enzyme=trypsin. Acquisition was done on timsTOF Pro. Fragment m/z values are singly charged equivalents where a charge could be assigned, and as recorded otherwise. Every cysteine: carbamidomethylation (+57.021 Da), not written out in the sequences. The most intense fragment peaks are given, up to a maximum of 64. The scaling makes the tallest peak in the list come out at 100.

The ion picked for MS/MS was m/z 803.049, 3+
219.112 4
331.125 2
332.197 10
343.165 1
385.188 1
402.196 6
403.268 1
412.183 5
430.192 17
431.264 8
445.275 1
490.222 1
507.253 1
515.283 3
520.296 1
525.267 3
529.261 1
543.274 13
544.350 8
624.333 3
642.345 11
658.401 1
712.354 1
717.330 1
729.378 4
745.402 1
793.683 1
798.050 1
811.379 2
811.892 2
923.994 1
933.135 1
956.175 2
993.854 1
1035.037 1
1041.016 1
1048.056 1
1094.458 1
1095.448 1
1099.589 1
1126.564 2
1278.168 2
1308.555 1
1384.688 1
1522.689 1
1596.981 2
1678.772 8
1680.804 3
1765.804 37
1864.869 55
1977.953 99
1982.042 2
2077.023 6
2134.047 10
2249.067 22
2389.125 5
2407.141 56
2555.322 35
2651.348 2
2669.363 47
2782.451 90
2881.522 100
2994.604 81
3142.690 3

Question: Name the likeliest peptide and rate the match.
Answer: SADGVIVSGVK(+86.04)DVDDFFEHER
Est. probability: 90%

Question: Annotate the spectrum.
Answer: 331.13 b4, 402.20 a5, 412.18 b5-H2O, 430.19 b5, 490.22 y7²⁺, 515.28 a6, 525.27 b6-H2O, 543.27 b6, 624.33 b7-H2O, 642.35 b7, 717.33 y5, 729.38 b8, 811.38 y12²⁺, 1094.46 y8, 1099.59 b11, 1308.56 y10, 1522.69 y11, 1678.77 y13, 1765.80 y14, 1864.87 y15, 1977.95 y16, 2077.02 y17, 2134.05 y18, 2249.07 y19, 2407.14 parent

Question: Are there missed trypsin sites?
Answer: None present.